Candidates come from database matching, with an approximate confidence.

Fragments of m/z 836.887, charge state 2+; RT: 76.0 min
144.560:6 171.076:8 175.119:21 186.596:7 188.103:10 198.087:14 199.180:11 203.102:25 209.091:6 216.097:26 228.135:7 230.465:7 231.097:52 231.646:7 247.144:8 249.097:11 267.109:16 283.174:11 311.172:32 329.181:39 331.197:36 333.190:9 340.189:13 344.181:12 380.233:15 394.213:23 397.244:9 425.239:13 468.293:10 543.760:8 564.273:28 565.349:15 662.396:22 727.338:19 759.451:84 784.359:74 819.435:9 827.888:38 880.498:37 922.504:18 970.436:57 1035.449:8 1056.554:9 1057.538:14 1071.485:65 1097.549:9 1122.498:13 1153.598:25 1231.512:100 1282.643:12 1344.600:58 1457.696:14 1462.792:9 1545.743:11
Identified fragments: 175.119 [y1 +R], 564.273 [y5], 727.338 [y6 +Y], 784.359 [y7 +G], 970.436 [y8 +W], 1071.485 [y9 +T], 1231.512 [y10 +C[+57.0215]], 1344.600 [y11 +L], 1457.696 [y12 +L], 216.097 [b2 +QS], 329.181 [b3 +L], 198.087 [b2-H2O], 311.172 [b3-H2O], 425.239 [b4-NH3], 188.103 [a2], 827.888 [p-H2O(2+)]
Top candidate: QSLLC[+57.0215]TWGYSSNTR, 0.99
Chemical formula: C71H109N21O24S; Cleavages seen: 9 of 13; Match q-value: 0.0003; Protein match: F-box only protein 7 (FBXO7, Q9Y3I1); Protein's organism: Homo sapiens; Measured neutral mass: 1671.759 Da; Residues whose order the peaks leave open: Q1-S2, S10-T13

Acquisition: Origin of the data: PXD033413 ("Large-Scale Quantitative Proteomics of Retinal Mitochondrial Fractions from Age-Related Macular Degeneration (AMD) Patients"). Taxonomy: Homo sapiens. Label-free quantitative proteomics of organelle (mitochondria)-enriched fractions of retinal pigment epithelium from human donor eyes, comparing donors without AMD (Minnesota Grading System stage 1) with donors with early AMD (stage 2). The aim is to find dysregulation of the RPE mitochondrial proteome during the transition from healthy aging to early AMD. Conditions of this sample: material: retinal pigment epithelium, organelle-enriched fraction; clinical group: early AMD (Minnesota Grading System stage 2). enzyme=trypsin. Spectra were acquired on Orbitrap Fusion Lumos.